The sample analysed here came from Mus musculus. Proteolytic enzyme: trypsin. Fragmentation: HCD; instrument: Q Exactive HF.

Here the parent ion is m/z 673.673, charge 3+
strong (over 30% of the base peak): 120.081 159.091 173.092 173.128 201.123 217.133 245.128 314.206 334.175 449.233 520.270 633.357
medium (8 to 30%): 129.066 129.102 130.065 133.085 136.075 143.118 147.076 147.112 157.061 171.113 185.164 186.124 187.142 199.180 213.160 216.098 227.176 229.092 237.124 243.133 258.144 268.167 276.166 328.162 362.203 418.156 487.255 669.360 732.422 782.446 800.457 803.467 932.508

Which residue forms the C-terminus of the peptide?
Lysine (K)

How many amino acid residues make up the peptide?
18 residues.

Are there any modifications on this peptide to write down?
No, none to report.

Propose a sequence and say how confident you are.
SDNTLQEWLEAVLASSQK
Probability: 99%

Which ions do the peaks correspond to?
129.102	y1-H2O
147.112	y1
159.091	immonium W
173.092	y3-NH3^2+
258.144	y2-NH3
362.203	y3
418.156	b4
449.233	y4
520.270	y5
633.357	y6
732.422	y7
803.467	y8
932.508	y9

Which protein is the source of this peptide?
Protein FAM151A (Fam151a, Q8QZW3), residues 125 to 142.